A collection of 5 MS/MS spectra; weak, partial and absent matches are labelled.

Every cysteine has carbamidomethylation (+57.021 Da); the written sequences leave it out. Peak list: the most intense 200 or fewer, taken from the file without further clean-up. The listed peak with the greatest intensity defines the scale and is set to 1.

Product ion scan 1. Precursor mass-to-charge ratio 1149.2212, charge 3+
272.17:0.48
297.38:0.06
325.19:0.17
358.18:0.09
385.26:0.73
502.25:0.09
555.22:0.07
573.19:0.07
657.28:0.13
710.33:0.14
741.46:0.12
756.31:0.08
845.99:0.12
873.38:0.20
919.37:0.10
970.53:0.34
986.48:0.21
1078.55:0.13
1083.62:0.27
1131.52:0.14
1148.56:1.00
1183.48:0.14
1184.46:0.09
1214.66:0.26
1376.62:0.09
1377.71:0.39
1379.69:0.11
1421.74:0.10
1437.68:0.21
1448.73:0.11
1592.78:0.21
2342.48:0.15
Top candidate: AFQMDYYYTPLM[Oxidation]IGAAGSAYMINDAATILPR with an M+1 precursor (medium, 75%); AFQMDYYYTP[Oxidation]LMIGAAGSAYMINDAATILPR with an M+1 precursor (very low, 15%)
These differ only in where the modification sits.
Peak labels (first sequence): 272.17 [y2] | 385.26 [y3] | 741.46 [y7] | 970.53 [y9] | 1083.62 [y10] | 1214.66 [y11] | 1377.71 [y12] | 1448.73 [y13] | 1592.78 [y15] | 756.31 [b6] | 919.37 [b7] | 1183.48 [b9] | 358.18 [int PLM[Oxidation]]

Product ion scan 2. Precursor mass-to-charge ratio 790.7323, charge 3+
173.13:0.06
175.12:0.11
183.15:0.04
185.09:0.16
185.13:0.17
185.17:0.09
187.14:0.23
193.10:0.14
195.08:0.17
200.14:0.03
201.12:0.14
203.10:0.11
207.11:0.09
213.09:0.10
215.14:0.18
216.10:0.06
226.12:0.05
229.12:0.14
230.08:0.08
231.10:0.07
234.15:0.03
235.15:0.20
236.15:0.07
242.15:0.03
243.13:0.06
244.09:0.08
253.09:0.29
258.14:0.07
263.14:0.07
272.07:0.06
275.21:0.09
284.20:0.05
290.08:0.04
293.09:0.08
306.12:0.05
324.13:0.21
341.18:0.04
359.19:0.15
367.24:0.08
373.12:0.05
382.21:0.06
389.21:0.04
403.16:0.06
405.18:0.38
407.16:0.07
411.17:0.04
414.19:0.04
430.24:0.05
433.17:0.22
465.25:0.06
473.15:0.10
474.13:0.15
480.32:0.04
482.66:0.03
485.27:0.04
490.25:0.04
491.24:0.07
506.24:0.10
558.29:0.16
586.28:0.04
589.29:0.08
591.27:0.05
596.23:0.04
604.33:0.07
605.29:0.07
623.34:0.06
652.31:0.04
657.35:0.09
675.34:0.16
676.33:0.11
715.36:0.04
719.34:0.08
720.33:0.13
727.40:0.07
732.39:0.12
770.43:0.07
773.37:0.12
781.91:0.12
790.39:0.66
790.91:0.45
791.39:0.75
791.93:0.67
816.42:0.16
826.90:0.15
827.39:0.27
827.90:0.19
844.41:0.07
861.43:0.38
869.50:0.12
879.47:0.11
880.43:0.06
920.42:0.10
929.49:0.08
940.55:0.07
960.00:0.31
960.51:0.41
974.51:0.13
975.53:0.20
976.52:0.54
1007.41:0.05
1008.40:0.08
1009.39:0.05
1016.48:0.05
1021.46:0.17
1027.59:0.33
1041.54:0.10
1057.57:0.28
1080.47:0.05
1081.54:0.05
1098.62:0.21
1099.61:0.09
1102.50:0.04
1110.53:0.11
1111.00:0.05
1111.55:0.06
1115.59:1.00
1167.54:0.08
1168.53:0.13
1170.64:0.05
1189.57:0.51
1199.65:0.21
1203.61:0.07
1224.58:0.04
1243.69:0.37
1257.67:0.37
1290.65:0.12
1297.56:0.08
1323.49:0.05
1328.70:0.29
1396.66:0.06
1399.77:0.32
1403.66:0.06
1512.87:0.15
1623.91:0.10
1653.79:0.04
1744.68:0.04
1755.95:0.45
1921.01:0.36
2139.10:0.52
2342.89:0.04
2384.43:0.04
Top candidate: ETGYYDQLGVKPDASLDEIKK with an M+1 precursor (high, 99%)
Theoretical neutral mass: 2368.1798 Da
Cleavages seen: 10 of 20
Protein match: DnaJ homolog subfamily A member 1 (dnaja, A0A8M9PNG1)
Protein positions: 4-24
Peak labels: 275.21 [y2] | 1115.59 [y10] | 1243.69 [y11] | 1399.77 [y13] | 1512.87 [y14] | 1755.95 [y16] | 960.00 [y17++] | 1041.54 [y18++] | 2139.10 [y19] | 231.10 [b2] | 676.33 [b12++] | 213.09 [b2-H2O] | 433.17 [b4-H2O] | 596.23 [b5-H2O] | 203.10 [a2] | 341.18 [int KPD] | 407.16 [int YDQ] | 960.51 [y17++ 13C]

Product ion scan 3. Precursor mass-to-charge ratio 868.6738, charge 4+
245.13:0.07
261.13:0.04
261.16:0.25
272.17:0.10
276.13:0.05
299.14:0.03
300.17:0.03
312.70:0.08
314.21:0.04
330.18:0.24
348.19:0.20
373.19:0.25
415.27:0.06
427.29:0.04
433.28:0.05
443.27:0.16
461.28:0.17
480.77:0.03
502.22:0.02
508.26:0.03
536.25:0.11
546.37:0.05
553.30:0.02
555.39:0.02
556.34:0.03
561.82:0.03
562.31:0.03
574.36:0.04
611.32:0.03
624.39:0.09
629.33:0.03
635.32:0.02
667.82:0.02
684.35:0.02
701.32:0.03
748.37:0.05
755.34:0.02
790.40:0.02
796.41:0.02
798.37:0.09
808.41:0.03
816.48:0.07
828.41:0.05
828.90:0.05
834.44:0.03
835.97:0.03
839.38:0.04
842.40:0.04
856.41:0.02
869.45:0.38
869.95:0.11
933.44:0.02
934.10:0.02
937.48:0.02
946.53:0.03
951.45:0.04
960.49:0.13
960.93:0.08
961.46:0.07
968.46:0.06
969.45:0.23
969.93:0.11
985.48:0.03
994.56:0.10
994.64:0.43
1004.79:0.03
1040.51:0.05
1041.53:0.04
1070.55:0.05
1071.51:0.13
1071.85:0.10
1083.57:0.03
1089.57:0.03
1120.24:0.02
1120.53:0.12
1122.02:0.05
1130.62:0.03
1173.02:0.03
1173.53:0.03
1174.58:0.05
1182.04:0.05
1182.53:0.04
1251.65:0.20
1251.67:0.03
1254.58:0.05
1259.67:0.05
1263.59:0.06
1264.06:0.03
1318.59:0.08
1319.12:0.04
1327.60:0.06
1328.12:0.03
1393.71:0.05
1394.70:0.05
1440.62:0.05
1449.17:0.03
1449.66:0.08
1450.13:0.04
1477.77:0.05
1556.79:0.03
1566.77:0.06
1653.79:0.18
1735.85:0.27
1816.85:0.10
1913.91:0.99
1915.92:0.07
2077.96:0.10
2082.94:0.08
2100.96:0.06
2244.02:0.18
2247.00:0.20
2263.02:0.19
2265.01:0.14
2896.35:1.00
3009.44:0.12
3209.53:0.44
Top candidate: none found

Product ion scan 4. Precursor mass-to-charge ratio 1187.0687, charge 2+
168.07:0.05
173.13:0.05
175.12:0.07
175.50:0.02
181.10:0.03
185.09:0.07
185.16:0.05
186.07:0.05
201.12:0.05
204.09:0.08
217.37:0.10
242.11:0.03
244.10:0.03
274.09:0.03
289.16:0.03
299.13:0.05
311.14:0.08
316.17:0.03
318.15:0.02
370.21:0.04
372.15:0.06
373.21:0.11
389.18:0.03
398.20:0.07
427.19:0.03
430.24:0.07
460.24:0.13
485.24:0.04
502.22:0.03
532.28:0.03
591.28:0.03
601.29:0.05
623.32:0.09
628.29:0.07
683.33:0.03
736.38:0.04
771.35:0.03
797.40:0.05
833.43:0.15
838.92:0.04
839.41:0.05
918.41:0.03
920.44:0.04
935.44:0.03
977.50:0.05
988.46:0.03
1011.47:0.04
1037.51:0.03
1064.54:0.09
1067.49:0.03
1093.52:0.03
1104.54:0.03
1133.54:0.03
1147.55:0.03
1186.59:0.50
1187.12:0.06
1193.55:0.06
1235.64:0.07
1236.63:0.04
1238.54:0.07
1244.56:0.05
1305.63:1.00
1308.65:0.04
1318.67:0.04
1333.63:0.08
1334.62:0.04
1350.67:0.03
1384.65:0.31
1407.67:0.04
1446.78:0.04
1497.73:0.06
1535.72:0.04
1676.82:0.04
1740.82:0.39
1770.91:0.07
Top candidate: GAQDIFNELPCEFVEPHELK with an M+1 precursor (very low, 35%); PGEKHSSGQERLM[Oxidation]SSLESELR (very low, 15%); none of these (low, 50%)
More than one peptide fits the precursor and some of the fragments.
Peak labels (first sequence): 1384.65 [y11] | 1497.73 [y12] | 1740.82 [y14] | 372.15 [b4] | 485.24 [b5] | 988.46 [b9] | 833.43 [y7-H2O] | 935.44 [y15-H2O++] | 1067.49 [b10-H2O]

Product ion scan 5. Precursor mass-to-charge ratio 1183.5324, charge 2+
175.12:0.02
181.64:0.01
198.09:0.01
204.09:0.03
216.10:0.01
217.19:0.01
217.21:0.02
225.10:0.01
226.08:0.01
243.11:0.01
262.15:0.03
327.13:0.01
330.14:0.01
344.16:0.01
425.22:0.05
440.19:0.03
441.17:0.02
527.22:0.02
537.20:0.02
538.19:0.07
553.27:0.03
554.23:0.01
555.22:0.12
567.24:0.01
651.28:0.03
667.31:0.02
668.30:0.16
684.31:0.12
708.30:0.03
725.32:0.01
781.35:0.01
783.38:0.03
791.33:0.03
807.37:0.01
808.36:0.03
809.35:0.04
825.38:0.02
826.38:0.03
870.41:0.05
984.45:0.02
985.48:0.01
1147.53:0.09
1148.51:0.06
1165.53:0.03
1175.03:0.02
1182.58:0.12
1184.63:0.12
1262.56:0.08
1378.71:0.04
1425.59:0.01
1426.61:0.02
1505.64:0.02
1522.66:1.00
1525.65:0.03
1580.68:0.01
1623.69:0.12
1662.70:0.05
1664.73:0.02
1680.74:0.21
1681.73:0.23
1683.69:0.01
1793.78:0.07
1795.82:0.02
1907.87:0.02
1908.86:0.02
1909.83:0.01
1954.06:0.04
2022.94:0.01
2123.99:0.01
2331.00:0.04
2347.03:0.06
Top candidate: QNTNNLGTPYDYNSVMQYSR with an M+1 precursor (high, 99%)
Theoretical neutral mass: 2364.0441 Da
Cleavages seen: 18 of 19
Protein match: Metalloendopeptidase (npsn, F1REP3)
Protein positions: 214-233
Peak labels: 175.12 [y1] | 262.15 [y2] | 425.22 [y3] | 553.27 [y4] | 684.31 [y5] | 783.38 [y6] | 870.41 [y7] | 984.45 [y8] | 1147.53 [y9] | 1262.56 [y10] | 1425.59 [y11] | 1522.66 [y12] | 1623.69 [y13] | 1680.74 [y14] | 1793.78 [y15] | 1907.87 [y16] | 243.11 [b2] | 344.16 [b3] | 1505.64 [y12-NH3] | 1662.70 [y14-H2O] | 225.10 [b2-H2O] | 226.08 [b2-NH3] | 327.13 [b3-NH3] | 440.19 [b4-H2O] | 441.17 [b4-NH3] | 554.23 [b5-H2O] | 555.22 [b5-NH3] | 667.31 [b6-H2O] | 668.30 [b6-NH3] | 725.32 [b7-NH3] | 825.38 [b8-H2O] | 826.38 [b8-NH3] | 1664.73 [b15-NH3] | 198.09 [int NT-H2O] | 216.10 [int NT] | 330.14 [int NTN] | 1681.73 [y14 13C] | 1908.86 [y16 13C]

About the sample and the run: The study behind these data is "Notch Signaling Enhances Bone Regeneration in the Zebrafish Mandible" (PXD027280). The sample analysed here came from Danio rerio. Digestion enzyme: trypsin. Mass spectrometer used: Q Exactive HF. Charge deconvolution was applied to those fragments whose charge was readable.